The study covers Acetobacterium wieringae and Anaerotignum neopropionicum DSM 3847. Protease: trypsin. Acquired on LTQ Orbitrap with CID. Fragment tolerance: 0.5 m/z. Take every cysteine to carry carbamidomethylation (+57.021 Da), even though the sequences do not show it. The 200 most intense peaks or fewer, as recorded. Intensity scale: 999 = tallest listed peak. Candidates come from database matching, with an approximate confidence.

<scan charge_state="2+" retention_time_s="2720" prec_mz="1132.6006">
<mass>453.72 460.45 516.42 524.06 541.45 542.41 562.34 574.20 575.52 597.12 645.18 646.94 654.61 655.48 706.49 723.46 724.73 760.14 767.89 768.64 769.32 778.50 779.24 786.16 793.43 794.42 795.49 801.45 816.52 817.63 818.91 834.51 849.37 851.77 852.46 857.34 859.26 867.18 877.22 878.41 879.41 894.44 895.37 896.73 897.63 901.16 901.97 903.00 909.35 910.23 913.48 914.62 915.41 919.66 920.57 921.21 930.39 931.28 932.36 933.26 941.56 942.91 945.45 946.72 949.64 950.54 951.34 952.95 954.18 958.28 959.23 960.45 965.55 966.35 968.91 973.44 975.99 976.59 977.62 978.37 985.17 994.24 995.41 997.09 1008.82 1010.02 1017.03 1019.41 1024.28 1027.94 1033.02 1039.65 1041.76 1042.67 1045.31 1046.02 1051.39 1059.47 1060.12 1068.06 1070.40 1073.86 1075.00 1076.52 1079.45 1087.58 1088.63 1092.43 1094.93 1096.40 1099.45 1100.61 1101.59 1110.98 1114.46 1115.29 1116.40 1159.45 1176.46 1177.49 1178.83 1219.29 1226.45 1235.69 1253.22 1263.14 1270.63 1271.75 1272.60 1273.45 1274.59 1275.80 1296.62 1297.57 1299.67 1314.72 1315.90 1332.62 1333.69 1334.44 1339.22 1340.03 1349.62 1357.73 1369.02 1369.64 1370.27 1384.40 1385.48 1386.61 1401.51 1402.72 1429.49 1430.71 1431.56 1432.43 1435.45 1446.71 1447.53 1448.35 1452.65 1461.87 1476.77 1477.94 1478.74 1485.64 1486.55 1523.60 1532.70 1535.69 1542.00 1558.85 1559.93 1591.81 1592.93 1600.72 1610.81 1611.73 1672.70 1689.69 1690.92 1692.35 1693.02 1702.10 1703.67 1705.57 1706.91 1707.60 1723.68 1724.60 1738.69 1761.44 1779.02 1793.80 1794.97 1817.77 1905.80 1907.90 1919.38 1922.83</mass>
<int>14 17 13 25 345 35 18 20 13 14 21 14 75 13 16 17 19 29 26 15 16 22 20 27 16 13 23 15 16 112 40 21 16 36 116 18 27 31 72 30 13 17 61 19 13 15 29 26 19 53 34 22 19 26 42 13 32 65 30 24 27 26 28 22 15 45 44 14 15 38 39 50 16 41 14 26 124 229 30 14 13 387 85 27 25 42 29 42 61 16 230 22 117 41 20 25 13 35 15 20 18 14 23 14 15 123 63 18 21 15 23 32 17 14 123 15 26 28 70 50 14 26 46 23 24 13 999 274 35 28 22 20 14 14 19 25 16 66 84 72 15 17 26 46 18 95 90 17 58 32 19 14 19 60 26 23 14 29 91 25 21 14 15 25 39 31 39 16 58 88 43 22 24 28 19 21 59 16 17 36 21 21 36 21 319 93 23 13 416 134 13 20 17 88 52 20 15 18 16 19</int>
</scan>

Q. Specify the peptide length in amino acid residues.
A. 21 residues.

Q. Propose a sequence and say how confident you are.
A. SGGGLVTCYVPQDIYIPVVAR
Confidence: good

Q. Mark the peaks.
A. 541.45 = y5, 542.41 = y5 iso1, 817.63 = y7, 877.22 = b9-H2O, 878.41 = b9-H2O iso1, 895.37 = b9, 913.48 = y8-NH3, 914.62 = y8-NH3 iso1, 930.39 = y8, 994.24 = b10, 995.41 = b10 iso1, 1270.63 = y11, 1271.75 = y11 iso1, 1369.64 = y12, 1447.53 = b14, 1448.35 = b14 iso1, 1532.70 = y13, 1705.57 = b16-H2O, 1723.68 = b16, 1724.60 = b16 iso1, 1793.80 = y15, 1794.97 = y15 iso1

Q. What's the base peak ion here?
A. The ion at m/z 1270.63 is y11, corresponding to the last 11 residues (PQDIYIPVVAR), charge 1+.

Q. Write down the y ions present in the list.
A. y5, y7, y8, y11, y12, y13 and y15.

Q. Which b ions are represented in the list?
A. b9, b10, b14 and b16.